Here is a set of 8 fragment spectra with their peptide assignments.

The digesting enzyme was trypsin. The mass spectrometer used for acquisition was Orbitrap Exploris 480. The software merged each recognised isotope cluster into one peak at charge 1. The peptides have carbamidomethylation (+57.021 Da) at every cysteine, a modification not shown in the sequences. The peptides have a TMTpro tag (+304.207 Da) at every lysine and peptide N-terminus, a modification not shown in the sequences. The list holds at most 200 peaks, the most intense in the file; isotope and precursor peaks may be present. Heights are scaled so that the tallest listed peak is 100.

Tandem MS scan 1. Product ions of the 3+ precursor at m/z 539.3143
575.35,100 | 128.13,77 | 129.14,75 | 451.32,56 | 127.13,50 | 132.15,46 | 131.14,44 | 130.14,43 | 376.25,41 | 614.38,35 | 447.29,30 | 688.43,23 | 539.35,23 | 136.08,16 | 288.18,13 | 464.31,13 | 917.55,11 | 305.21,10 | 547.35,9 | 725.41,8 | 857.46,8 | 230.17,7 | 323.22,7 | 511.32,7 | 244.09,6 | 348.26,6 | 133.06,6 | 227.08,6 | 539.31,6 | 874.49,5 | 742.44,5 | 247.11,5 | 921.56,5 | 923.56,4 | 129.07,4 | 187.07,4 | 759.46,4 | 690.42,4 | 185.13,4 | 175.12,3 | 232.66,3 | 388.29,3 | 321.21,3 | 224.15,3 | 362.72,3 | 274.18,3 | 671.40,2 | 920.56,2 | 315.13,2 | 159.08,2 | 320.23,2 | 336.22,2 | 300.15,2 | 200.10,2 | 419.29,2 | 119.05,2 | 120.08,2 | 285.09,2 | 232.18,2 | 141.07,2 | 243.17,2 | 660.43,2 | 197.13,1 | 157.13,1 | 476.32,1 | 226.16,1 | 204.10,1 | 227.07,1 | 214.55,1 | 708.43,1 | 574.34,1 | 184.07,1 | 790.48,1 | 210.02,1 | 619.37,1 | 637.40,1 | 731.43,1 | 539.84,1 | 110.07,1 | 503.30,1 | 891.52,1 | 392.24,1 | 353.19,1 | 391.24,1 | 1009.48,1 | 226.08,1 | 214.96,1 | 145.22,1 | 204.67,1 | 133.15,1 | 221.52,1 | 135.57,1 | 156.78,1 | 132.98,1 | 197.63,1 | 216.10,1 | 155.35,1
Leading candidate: AAQLADQYK
Estimated probability: 99%
Ions assigned: 127.13 [tag reporter], 128.13 [tag reporter], 129.14 [tag reporter], 130.14 [tag reporter], 131.14 [tag reporter], 132.15 [tag reporter], 133.15 [tag reporter], 136.08 [imm. Y], 157.13 [int(LA-CO)], 159.08 [int(AD-CO)], 185.13 [int(LA)], 187.07 [int(AD)], 200.10 [int(AQ)], 216.10 [int(DQ-CO)], 226.16 [y1^2], 244.09 [int(DQ)], 300.15 [int(LAD)], 305.21 [intact tag], 315.13 [int(ADQ)], 348.26 [a1], 376.25 [b1], 419.29 [a2], 447.29 [b2], 451.32 [y1], 539.31 [p^3], 547.35 [a3], 575.35 [b3], 614.38 [y2], 660.43 [a4], 671.40 [b4-NH3], 688.43 [b4], 725.41 [y3-NH3], 742.44 [y3], 759.46 [b5], 857.46 [y4], 874.49 [b6]

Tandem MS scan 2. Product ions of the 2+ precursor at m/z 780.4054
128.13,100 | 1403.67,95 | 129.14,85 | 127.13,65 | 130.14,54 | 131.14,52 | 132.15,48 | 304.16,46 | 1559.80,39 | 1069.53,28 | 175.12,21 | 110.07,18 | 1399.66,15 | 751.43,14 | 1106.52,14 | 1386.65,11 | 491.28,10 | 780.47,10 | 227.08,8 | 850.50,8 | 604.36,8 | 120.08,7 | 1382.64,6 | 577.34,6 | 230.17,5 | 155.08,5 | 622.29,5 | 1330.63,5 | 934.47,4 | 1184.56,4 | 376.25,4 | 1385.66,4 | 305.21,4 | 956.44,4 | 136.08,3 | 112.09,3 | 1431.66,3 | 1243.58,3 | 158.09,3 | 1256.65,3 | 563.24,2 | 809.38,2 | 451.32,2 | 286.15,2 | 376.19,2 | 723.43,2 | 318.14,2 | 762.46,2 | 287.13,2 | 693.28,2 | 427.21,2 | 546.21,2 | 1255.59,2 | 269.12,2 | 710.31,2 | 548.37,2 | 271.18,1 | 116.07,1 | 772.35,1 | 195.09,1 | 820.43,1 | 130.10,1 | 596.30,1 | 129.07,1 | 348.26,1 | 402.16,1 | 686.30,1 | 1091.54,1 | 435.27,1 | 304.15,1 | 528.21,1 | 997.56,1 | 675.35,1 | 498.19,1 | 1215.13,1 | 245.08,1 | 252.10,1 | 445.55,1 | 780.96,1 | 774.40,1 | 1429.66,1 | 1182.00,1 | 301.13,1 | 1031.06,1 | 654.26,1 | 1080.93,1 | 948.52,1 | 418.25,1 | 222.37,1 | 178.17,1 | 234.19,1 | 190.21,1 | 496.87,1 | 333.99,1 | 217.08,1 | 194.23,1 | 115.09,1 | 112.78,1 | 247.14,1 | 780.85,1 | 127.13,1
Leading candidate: ADLFVFGSDER
Estimated probability: 99%
Ions assigned: 112.09 [imm. R-NH3], 120.08 [imm. F], 127.13 [tag reporter], 127.13 [tag reporter], 128.13 [tag reporter], 129.14 [tag reporter], 130.14 [tag reporter], 131.14 [tag reporter], 132.15 [tag reporter], 158.09 [y1-NH3], 175.12 [y1], 286.15 [y2-H2O], 287.13 [y2-NH3], 304.16 [y2], 305.21 [intact tag], 348.26 [a1], 376.19 [int(DLF)], 376.25 [b1], 402.16 [y3-NH3], 491.28 [b2], 546.21 [y5-NH3], 563.24 [y5], 604.36 [b3], 693.28 [y6-NH3], 710.31 [y6], 723.43 [a4], 751.43 [b4], 809.38 [y7], 850.50 [b5], 956.44 [y8], 997.56 [b6], 1069.53 [y9], 1184.56 [y10], 1256.65 [b9], 1559.80 [p]

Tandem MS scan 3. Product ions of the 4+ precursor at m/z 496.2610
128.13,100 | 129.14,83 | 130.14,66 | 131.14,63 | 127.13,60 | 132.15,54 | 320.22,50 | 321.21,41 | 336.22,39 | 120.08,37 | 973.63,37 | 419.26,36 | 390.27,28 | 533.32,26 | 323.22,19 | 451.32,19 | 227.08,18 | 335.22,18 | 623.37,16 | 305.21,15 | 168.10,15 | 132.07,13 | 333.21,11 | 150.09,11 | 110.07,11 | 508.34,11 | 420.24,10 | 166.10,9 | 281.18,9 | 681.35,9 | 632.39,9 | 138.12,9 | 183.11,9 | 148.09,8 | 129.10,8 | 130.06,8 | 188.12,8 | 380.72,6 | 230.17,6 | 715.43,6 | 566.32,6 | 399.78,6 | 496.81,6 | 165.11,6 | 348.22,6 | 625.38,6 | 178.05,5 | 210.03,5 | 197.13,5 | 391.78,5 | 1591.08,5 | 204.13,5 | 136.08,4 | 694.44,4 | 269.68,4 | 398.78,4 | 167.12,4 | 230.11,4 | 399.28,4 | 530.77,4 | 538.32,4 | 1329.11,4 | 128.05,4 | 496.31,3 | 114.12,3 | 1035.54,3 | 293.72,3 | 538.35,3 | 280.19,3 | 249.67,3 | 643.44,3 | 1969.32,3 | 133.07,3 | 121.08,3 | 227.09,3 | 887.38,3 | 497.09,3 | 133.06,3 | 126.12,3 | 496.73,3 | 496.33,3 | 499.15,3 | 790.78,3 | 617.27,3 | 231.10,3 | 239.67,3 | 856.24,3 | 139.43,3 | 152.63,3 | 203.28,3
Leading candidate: NFDQIDANHDGK
Estimated probability: 99%
Ions assigned: 110.07 [imm. H], 120.08 [imm. F], 121.08 [imm. F isotope], 126.12 [tag reporter], 127.13 [tag reporter], 128.13 [tag reporter], 129.14 [tag reporter], 130.14 [tag reporter], 131.14 [tag reporter], 132.15 [tag reporter], 305.21 [intact tag], 380.72 [y4^2], 419.26 [b1], 451.32 [y1], 508.34 [y2], 530.77 [y7^2], 538.32 [a2], 566.32 [b2], 623.37 [y3], 681.35 [b3]

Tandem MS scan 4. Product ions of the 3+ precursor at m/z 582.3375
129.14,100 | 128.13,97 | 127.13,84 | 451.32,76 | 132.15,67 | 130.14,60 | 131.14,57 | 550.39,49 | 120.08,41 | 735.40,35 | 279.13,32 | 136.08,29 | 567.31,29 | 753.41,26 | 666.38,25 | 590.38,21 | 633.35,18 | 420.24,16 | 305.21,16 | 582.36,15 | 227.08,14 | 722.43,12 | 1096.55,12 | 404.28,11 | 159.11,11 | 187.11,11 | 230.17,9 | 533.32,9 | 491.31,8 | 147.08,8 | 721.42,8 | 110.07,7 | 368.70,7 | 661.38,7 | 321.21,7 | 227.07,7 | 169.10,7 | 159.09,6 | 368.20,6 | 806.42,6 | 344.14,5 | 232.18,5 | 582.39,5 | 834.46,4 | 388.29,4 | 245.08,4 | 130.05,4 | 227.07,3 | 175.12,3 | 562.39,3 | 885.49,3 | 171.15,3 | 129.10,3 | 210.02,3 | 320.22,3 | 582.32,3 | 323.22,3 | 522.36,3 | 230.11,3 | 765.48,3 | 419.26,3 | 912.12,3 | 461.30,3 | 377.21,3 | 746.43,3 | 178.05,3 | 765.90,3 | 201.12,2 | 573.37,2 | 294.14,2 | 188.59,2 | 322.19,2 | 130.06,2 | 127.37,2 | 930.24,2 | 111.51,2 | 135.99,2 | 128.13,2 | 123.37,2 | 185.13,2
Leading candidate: DFVSVEDVVK
Estimated probability: 99%
Ions assigned: 120.08 [imm. F], 127.13 [tag reporter], 128.13 [tag reporter], 128.13 [tag reporter], 129.14 [tag reporter], 130.14 [tag reporter], 131.14 [tag reporter], 132.15 [tag reporter], 159.11 [int(VS-CO)], 169.10 [int(VS-H2O)], 187.11 [int(VS)], 227.07 [int(ED-H2O)], 245.08 [int(ED)], 305.21 [intact tag], 344.14 [int(VED)], 420.24 [b1], 451.32 [y1], 550.39 [y2], 567.31 [b2], 666.38 [b3], 735.40 [b4-H2O], 753.41 [b4], 834.46 [b5-H2O], 1096.55 [b7]

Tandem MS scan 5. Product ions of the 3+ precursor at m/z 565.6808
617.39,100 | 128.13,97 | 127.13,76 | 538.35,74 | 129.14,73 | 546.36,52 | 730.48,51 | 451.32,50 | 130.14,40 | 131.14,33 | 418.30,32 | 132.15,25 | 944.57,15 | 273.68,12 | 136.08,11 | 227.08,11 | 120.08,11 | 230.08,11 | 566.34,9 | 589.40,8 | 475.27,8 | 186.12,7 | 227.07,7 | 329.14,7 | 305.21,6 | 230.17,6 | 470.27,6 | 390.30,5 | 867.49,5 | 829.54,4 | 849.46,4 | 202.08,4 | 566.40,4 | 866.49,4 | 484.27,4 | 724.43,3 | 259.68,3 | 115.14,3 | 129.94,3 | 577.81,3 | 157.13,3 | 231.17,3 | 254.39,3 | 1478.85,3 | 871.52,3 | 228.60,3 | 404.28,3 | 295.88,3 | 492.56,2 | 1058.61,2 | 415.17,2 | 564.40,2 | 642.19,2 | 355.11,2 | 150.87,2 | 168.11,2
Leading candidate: LQALVDNVSK
Estimated probability: 99%
Ions assigned: 127.13 [tag reporter], 128.13 [tag reporter], 129.14 [tag reporter], 130.14 [tag reporter], 131.14 [tag reporter], 132.15 [tag reporter], 202.08 [int(DN-CO)], 230.08 [int(DN)], 305.21 [intact tag], 329.14 [int(VDN)], 390.30 [a1], 418.30 [b1], 451.32 [y1], 538.35 [y2], 546.36 [b2], 589.40 [a3], 617.39 [b3], 730.48 [b4], 829.54 [b5], 849.46 [y5-NH3], 866.49 [y5], 944.57 [b6], 1058.61 [b7]

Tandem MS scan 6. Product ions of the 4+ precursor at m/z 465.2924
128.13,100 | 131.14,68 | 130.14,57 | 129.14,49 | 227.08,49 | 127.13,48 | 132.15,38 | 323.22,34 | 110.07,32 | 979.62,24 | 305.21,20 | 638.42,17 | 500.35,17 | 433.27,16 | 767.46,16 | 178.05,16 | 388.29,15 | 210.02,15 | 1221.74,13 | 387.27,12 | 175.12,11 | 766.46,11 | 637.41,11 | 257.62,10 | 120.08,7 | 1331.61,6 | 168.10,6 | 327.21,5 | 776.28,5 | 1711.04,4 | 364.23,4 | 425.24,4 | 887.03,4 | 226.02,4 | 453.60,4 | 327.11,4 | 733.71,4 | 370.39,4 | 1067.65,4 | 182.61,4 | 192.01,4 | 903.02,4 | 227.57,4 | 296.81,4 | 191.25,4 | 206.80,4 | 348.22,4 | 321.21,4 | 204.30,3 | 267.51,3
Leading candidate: QNKIEHILVR
Estimated probability: 99%
Ions assigned: 110.07 [imm. H], 127.13 [tag reporter], 128.13 [tag reporter], 129.14 [tag reporter], 130.14 [tag reporter], 131.14 [tag reporter], 132.15 [tag reporter], 175.12 [y1], 305.21 [intact tag], 364.23 [int(HIL)], 387.27 [y3], 433.27 [b1], 453.60 [b6^3], 500.35 [y4], 637.41 [y5], 766.46 [y6], 979.62 [b3], 1221.74 [b5]

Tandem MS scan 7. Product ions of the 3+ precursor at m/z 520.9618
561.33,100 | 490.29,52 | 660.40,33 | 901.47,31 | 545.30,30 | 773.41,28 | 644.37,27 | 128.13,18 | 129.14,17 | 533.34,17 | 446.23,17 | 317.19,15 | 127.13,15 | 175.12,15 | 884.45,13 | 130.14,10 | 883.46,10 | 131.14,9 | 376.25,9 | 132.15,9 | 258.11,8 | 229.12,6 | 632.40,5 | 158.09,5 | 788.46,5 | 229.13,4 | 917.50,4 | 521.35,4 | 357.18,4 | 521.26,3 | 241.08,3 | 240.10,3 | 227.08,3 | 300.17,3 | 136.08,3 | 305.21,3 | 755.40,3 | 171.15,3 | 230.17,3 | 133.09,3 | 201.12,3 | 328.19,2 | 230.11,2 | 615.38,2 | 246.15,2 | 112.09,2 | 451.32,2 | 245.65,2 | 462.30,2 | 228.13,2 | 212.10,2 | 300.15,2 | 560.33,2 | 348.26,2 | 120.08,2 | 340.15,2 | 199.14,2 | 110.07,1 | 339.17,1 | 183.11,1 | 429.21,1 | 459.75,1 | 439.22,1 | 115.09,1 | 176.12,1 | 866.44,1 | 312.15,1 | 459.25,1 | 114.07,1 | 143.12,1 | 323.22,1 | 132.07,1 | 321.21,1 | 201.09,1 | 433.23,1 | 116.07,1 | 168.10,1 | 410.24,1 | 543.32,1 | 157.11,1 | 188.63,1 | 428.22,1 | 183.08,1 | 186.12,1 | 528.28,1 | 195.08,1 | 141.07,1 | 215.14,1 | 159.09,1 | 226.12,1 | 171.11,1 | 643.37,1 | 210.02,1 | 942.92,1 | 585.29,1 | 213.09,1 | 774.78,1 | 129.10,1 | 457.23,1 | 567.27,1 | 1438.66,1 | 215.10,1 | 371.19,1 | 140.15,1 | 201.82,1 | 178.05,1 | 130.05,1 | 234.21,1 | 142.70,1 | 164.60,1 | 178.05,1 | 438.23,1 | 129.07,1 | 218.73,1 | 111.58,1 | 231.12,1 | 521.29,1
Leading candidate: ANAVQEVVEAAR
Estimated probability: 99%
Ions assigned: 112.09 [imm. R-NH3], 127.13 [tag reporter], 128.13 [tag reporter], 129.14 [tag reporter], 130.14 [tag reporter], 131.14 [tag reporter], 132.15 [tag reporter], 143.12 [int(AV-CO)], 157.11 [y1-H2O], 158.09 [y1-NH3], 171.11 [int(AV)], 171.15 [int(VV-CO)], 175.12 [y1], 176.12 [y1 isotope], 183.08 [int(EA-H2O)], 199.14 [int(VV)], 201.09 [int(EA)], 201.12 [int(EV-CO)], 228.13 [int(VQ)], 229.12 [int(EV)], 229.13 [y2-NH3], 230.11 [int(QE-CO)], 231.12 [int(QE-CO) isotope], 240.10 [int(QE-H2O)], 246.15 [y2], 258.11 [int(QE)], 300.15 [int(VEA)], 300.17 [y3-NH3], 305.21 [intact tag], 317.19 [y3], 328.19 [int(EVV)], 339.17 [int(VQE-H2O)], 348.26 [a1], 357.18 [int(VQE)], 371.19 [int(VEAA)], 376.25 [b1], 428.22 [y4-H2O], 429.21 [y4-NH3], 446.23 [y4], 457.23 [int(EVVE)], 462.30 [a2], 490.29 [b2], 528.28 [y5-NH3], 533.34 [a3], 543.32 [b3-H2O], 545.30 [y5], 561.33 [b3], 632.40 [a4], 643.37 [b4-NH3], 644.37 [y6], 660.40 [b4], 755.40 [y7-H2O], 773.41 [y7], 788.46 [b5], 883.46 [y8-H2O], 884.45 [y8-NH3], 901.47 [y8], 917.50 [b6]

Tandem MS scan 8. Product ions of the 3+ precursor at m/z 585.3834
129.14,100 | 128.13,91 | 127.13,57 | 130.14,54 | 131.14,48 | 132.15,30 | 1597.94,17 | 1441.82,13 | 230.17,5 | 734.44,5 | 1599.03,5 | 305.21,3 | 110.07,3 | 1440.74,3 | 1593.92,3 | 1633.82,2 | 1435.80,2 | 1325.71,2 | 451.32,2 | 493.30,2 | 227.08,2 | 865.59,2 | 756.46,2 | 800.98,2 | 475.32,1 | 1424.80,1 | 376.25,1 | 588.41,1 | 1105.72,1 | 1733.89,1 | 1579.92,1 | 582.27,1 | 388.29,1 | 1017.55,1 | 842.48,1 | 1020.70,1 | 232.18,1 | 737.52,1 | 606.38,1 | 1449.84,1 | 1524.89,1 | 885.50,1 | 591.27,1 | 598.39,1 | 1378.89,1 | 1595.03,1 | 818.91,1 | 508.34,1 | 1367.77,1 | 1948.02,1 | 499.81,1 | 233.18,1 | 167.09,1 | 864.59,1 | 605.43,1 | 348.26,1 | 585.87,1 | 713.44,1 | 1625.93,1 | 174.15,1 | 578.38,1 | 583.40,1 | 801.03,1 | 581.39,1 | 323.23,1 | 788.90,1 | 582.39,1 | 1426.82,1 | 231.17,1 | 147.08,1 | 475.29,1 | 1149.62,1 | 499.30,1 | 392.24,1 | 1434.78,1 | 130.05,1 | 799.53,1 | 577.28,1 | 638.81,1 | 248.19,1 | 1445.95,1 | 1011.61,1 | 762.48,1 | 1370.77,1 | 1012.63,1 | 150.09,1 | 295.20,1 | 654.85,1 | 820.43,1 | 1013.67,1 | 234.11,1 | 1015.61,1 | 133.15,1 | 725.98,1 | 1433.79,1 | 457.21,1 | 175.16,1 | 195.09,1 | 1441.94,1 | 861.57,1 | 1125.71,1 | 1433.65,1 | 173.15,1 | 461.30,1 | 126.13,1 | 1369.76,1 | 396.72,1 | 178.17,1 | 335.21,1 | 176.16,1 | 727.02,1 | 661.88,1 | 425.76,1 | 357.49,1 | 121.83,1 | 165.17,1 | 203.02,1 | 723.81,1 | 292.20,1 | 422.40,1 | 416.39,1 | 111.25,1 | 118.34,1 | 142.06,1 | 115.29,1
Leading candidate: AVLKPEGK
Estimated probability: 90%
Ions assigned: 126.13 [tag reporter], 127.13 [tag reporter], 128.13 [tag reporter], 129.14 [tag reporter], 130.14 [tag reporter], 131.14 [tag reporter], 132.15 [tag reporter], 133.15 [tag reporter], 305.21 [intact tag], 348.26 [a1], 376.25 [b1], 451.32 [y1], 475.32 [b2], 508.34 [y2], 588.41 [b3], 734.44 [y4], 1020.70 [b4], 1378.89 [y7]